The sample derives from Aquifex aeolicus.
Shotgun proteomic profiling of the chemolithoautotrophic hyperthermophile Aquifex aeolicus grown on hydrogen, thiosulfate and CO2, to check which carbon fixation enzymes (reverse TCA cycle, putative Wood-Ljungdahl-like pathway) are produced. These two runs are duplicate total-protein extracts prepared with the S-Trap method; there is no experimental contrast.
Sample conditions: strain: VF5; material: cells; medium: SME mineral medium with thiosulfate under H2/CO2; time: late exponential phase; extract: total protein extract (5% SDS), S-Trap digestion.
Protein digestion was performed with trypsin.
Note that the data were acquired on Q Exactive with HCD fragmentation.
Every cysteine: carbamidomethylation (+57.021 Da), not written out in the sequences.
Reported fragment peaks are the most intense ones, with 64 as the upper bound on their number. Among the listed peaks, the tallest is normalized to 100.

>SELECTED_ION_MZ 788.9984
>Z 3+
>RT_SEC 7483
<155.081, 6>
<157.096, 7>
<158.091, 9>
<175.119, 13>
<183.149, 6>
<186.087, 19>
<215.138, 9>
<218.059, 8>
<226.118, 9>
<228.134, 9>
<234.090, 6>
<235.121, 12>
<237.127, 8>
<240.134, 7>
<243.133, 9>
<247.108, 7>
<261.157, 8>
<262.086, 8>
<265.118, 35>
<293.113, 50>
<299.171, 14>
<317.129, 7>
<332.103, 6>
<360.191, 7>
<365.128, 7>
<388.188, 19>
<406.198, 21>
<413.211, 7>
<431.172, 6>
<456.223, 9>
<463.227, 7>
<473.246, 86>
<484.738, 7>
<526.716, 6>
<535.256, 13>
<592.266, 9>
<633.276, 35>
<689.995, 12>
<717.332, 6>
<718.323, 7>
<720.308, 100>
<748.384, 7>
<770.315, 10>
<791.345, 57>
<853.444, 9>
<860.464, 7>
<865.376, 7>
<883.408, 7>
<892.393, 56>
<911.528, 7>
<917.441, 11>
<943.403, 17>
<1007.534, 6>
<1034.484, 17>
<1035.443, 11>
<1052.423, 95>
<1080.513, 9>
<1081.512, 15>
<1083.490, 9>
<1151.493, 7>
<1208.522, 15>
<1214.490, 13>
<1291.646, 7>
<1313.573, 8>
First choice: EYLFGCLNCGVCTASCPSNR
Posterior probability: 0.99
Calculated mass: 2363.9755 Da | Error: -0.9 ppm | From protein: 4Fe-4S ferredoxin-type domain-containing protein (aq_391, O66712) | Protein's organism: Aquifex aeolicus | Precursor neutral mass: 2363.973 Da
Ions assigned: 157.10 = int(GV); 158.09 = y1-17; 175.12 = y1; 218.06 = int(GC); 228.13 = int(LN); 234.09 = int(CT-28); 237.13 = y4^2; 261.16 = int(LF); 262.09 = int(CT); 265.12 = a2; 293.11 = b2; 317.13 = int(CGV); 332.10 = int(NCG); 365.13 = int(FGC); 388.19 = b3-18; 406.20 = b3; 431.17 = int(NCGV); 456.22 = y4-17; 473.25 = y4; 526.72 = y9^2; 535.26 = b4-18; 633.28 = y5; 720.31 = y6; 770.32 = b6; 791.35 = y7; 883.41 = b7; 892.39 = y8; 1052.42 = y9; 1151.49 = y10; 1208.52 = y11; 1214.49 = b10; 1313.57 = b11